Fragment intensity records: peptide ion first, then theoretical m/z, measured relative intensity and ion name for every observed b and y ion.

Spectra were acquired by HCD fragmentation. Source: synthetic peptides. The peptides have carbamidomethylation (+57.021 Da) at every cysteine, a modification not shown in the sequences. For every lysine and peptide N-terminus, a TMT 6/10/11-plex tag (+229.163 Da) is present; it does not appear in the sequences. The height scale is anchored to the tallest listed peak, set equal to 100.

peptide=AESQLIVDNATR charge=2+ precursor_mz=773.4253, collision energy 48
175.119	59	y1
276.167	10	y2
301.207	34	b1
347.204	7	y3
430.250	42	b2
461.247	79	y4
517.282	27	b3
576.274	5	y5
645.341	100	b4
675.342	4	y6
758.425	51	b5
788.426	5	y7
871.509	9	b6
970.577	2	b7

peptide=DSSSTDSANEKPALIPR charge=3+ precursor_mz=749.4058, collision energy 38
175.119	51	y1
272.172	96	y2
345.197	69	b1
385.256	21	y3
432.229	23	b2
498.340	11	y4
512.347	46	y7^2+
519.261	24	b3
569.377	8	y5
576.869	12	y8^2+
606.293	23	b4
633.890	13	y9^2+
666.430	100	y6
669.409	7	y10^2+
707.341	15	b5
712.925	71	y11^2+
770.438	6	y12^2+
790.894	53	b11^2+
820.962	4	y13^2+
822.368	94	b6
839.420	8	b12^2+
864.478	5	y14^2+
874.939	40	b13^2+
907.994	6	y15^2+
909.400	18	b7
931.481	27	b14^2+
951.510	15	y16^2+
980.437	15	b8
988.023	8	b15^2+
1036.549	19	b16^2+
1094.480	11	b9
1152.730	5	y8
1223.522	17	b10
1266.773	8	y9
1337.810	3	y10
1539.869	2	y12
1748.870	2	b13
1861.954	1	b14

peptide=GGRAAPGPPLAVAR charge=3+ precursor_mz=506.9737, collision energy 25
175.119	91	y1
246.156	3	y2
250.661	17	b3^2+
286.179	9	b4^2+
321.698	38	b5^2+
362.229	38	y7^2+
370.224	5	b6^2+
398.735	44	b7^2+
416.262	6	y4
439.266	55	y9^2+
447.261	18	b8^2+
474.785	3	y10^2+
495.788	9	b9^2+
552.330	24	b10^2+
587.848	69	b11^2+
588.354	42	y12^2+
626.398	36	y6
637.383	86	b12^2+
672.901	100	b13^2+
723.451	26	y7
780.473	16	y8
877.525	35	y9
948.562	5	y10
1019.600	5	y11

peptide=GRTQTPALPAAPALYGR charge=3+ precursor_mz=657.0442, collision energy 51
175.119	100	y1
222.150	23	b2^2+
232.140	36	y2
272.674	14	b3^2+
287.192	19	b1
336.703	21	b4^2+
338.692	5	y6^2+
387.227	22	b5^2+
395.204	41	y3
435.753	34	b6^2+
443.293	26	b2
471.272	77	b7^2+
508.288	32	y4
527.814	57	b8^2+
544.340	61	b3
576.340	22	b9^2+
579.325	42	y5
611.859	23	b10^2+
647.377	12	b11^2+
672.399	12	b4
676.378	79	y6
713.396	15	y14^2+
747.415	30	y7
773.447	10	b5
818.452	36	y8
869.496	26	b15^2+
870.500	16	b6
915.505	50	y9
941.537	26	b7
1054.621	11	b8

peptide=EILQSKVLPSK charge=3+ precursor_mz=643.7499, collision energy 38
359.213	38	b1
376.276	54	y1
463.308	8	y2
472.297	23	b2
560.361	100	y3
579.368	38	b6^2+
585.381	15	b3
608.905	8	y7^2+
628.903	62	b7^2+
672.934	15	y8^2+
673.445	38	y4
685.445	54	b8^2+
713.440	15	b4
729.476	8	y9^2+
772.513	8	y5
786.018	8	y10^2+

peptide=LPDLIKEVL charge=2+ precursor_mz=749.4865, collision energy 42
231.170	27	y2
343.254	100	b1
555.334	32	b3
569.884	5	b6^2+
634.405	9	b7^2+
668.418	11	b4
683.939	2	b8^2+
717.471	17	y4
781.502	6	b5
830.555	6	y5
943.639	9	y6
1058.666	2	y7
1155.719	18	y8

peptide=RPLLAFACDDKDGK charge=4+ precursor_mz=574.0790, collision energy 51
193.639	7	b1^2+
242.166	6	b2^2+
298.708	25	b3^2+
355.250	25	b4^2+
376.276	24	y1
386.271	38	b1
390.768	31	b5^2+
433.297	100	y2
453.295	13	y4^2+
464.303	16	b6^2+
483.324	5	b2
499.821	4	b7^2+
510.808	6	y5^2+
548.324	45	y3
568.322	3	y6^2+
596.408	15	b3
637.350	2	b9^2+
648.337	1	y7^2+
683.855	3	y8^2+
694.863	2	b10^2+
709.492	21	b4
780.529	22	b5
927.598	7	b6
998.635	2	b7
1273.693	4	b9
1388.719	5	b10

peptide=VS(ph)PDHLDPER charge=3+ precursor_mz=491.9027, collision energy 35
175.119	42	y1
304.162	2	y2
329.239	5	b1
383.696	16	y6^2+
401.214	100	y3
423.191	15	b5^2+
441.209	1	y7^2+
489.736	7	y8^2+
496.237	3	b2
516.241	22	y4
537.247	9	b7^2+
629.325	25	y5
708.317	10	b4
766.384	5	y6
845.376	1	b5
881.411	1	y7

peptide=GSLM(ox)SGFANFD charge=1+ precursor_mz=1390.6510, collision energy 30
281.113	5	y2
287.192	19	b1
374.224	57	b2
487.308	100	b3
634.343	51	b4
721.375	22	b5
778.397	31	b6
925.465	49	b7
996.502	35	b8
1110.545	38	b9
1257.614	20	b10

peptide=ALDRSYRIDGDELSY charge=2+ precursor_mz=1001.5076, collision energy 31
182.081	1	y1
269.113	2	y2
301.207	4	b1
414.291	3	b2
529.318	25	b3
546.312	8	b7^2+
602.854	4	b8^2+
660.367	100	b9^2+
685.419	2	b4
688.878	4	b10^2+
737.352	26	y12^2+
746.391	68	b11^2+
772.451	1	b5
810.913	12	b12^2+
867.455	4	b13^2+
910.971	9	b14^2+
1317.596	1	y11
1473.697	2	y12

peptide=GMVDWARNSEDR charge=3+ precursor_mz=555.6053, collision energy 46
175.119	100	y1
287.192	26	b1
290.146	33	y2
388.686	1	y6^2+
418.232	47	b2
419.188	2	y3
424.204	3	y7^2+
506.221	9	y4
517.301	10	b3
523.276	3	b7^2+
574.758	1	y9^2+
580.298	2	b8^2+
620.263	16	y5
624.292	2	y10^2+
632.328	86	b4
745.848	1	b11^2+
818.407	6	b5
889.444	3	b6

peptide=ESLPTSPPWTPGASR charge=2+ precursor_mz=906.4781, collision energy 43
175.119	18	y1
262.151	4	y2
333.188	2	y3
359.213	70	b1
390.210	2	y4
436.225	2	y8^2+
446.245	100	b2
484.751	2	y9^2+
487.262	32	y5
559.329	44	b3
588.310	6	y6
656.382	4	b4
757.429	6	b5
774.389	3	y7
844.461	8	b6
871.442	6	y8
968.495	12	y9
1055.527	4	y10
1156.575	2	y11
1253.627	9	y12
1453.743	1	y14

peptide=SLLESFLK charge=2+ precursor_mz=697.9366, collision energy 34
317.202	64	b1
376.276	91	y1
430.286	100	b2
489.360	38	y2
543.370	65	b3
636.428	29	y3
672.413	80	b4
723.460	84	y4
759.445	28	b5
852.503	50	y5
906.513	26	b6
965.587	45	y6
1019.597	24	b7
1078.671	17	y7

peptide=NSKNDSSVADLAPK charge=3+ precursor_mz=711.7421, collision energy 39
237.168	6	y2^2+
344.213	7	b1
376.276	22	y1
394.755	2	b3^2+
431.245	3	b2
451.777	3	b4^2+
473.328	100	y2
509.290	57	b5^2+
544.366	18	y3
552.806	11	b6^2+
596.322	24	b7^2+
645.856	12	b8^2+
657.450	11	y4
681.375	8	b9^2+
738.888	49	b10^2+
772.477	4	y5
795.430	6	b11^2+
830.949	3	b12^2+
843.514	5	y6
1017.573	2	b5
1116.646	2	y9
1476.769	2	b10